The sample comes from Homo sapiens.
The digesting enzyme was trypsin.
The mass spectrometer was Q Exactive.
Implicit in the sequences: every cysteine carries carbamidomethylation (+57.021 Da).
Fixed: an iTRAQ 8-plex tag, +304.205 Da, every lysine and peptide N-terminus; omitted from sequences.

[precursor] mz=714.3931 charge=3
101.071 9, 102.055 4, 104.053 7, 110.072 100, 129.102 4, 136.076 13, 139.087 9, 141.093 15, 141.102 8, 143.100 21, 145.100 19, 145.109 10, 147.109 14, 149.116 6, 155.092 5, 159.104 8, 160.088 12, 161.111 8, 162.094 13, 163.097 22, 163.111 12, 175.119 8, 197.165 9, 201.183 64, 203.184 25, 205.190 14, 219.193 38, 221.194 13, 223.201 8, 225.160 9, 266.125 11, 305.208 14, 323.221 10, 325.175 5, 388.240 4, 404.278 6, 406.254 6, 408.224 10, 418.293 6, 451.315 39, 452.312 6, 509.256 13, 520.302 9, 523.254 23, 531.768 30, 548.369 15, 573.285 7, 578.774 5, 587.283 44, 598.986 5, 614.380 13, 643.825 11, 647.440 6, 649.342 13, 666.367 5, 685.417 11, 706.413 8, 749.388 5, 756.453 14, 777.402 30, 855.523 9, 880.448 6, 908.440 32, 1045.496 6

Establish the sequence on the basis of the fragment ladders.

Converting the precursor at m/z 714.3931 (3+) to neutral mass gives 2140.157 Da.

y series, C-terminal residue first, counted from water plus a proton (19.018):
y1 451.315: +432.297 = K(+304.21)
y2 614.380: +163.065 = Y
y3 685.417: +71.037 = A
y4 756.453: +71.036 = A
y5 855.523: +99.070 = V
Spacing between the final y ion and MH+: 1285.64 = a gap that this step does not resolve

Here is the b series, read from the N-terminus and starting from a proton (1.007):
b1 406.254: +405.247 = T with the terminal +304.21
b2 520.302: +114.048 = N
b3 649.342: +129.040 = E
b4 777.402: +128.060 = Q
b5 908.440: +131.038 = M
b6 1045.496: +137.056 = H

Given the precursor mass, the b ion at 1045.496 and the y ion at 855.523 break bonds that are 241.15 apart: possibly L/I + Q

Partial sequence: TNEQMH[241.15 Da]VAAYK.

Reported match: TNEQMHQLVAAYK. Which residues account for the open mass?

QL weighs 241.143, for the gap of 241.15.
Its calculated mass is 2140.156 Da, and the precursor gives 2140.157.

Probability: 0.99
Fragment annotation: y(1)+ 451.315 | y(2)+ 614.380 | y(3)+ 685.417 | y(4)+ 756.453 | y(5)+ 855.523 | b(1)+ 406.254 | b(2)+ 520.302 | b(3)+ 649.342 | b(4)+ 777.402 | b(5)+ 908.440 | b(6)+ 1045.496 | b(6)++ 523.254 | b(7)++ 587.283 | b(8)++ 643.825 | b(7)-NH3++ 578.774 | a(5)+ 880.448 | int HQ 266.125 | imm. Q 101.071 | imm. E 102.055 | imm. M 104.053 | imm. H 110.072 | imm. Y 136.076